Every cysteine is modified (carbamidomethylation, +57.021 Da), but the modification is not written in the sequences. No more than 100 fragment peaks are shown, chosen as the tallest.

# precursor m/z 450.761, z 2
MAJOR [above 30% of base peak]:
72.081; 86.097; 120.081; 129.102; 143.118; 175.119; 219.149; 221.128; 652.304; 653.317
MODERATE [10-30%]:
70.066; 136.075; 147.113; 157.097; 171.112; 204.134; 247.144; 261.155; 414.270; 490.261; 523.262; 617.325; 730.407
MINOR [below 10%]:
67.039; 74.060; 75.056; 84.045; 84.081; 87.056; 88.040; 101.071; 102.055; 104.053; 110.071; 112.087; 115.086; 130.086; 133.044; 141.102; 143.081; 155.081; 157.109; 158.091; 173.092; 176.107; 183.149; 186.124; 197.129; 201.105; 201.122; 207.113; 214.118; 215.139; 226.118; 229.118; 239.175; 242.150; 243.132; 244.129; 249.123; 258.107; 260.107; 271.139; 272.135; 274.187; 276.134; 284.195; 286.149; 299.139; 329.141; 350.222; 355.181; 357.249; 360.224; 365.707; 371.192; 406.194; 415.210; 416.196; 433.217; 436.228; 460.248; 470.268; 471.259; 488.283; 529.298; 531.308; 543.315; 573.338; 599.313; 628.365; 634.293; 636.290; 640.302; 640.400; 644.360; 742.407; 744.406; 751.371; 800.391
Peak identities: y1 +K 147.113; y2 +N 261.155; y3 +V 360.224; y4 +Q 488.283; y5 +E 617.325; y6 +L 730.407; y6²⁺ 365.707; b2 +GI 171.112; b3 +L 284.195; y1-H2O 129.102; y1-NH3 130.086; y2-NH3 244.129; y4-H2O 470.268; y4-NH3 471.259; y5-H2O 599.313; a2 143.118; internal LEQ 371.192; immonium V 72.081; immonium E-H2O 84.045; immonium K-NH3 84.081; immonium L/I 86.097; immonium N 87.056; immonium Q 101.071; immonium E 102.055
Top hit: GILEQVNK (prob. 99%)
Mods: none
Formula: C39H69N11O13
Matched intensity: 39%
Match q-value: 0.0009
From protein: Programmed cell death protein 5 (NEZAVI_LOCUS8212, A0A9P0HB41)
Location: 104-111
Organism: Nezara viridula
Observed mass: 899.507 Da
Probable co-eluting peptide: GVNVDPIGK, charge 2, m/z 449.75; its peaks: b2 157.097; y2 204.134; b3 271.139; y4 414.270; y5 529.298; y6 628.365; y7 742.407

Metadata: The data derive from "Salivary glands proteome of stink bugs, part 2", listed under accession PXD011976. Organism of origin: Nezara viridula. The sample: material: salivary glands; sex and stage: mature female; extract: soluble protein extract, trypsin digest. enzyme=trypsin. Data acquired on Q Exactive Plus.